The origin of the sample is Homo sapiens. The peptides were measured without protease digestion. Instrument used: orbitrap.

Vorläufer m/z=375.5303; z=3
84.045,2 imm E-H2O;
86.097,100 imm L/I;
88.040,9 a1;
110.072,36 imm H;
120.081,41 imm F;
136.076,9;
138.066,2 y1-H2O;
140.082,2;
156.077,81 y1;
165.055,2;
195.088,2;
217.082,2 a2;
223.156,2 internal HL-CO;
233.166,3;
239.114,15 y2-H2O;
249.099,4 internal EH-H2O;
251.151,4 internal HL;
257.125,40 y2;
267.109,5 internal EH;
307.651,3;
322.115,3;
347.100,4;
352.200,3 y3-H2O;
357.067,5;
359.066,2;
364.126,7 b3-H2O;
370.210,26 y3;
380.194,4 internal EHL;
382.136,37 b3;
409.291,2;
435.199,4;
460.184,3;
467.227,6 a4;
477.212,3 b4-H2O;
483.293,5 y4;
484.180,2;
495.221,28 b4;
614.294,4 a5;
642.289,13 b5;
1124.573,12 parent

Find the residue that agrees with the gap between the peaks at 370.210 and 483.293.
Spacing 113.083 -> leucine or isoleucine (L/I), residue mass 113.084.

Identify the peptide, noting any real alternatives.
DEHLFIITH, probability 99%

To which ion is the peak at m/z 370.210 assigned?
That peak, m/z 370.210, is y3: the last 3 residues (ITH), charge 1+.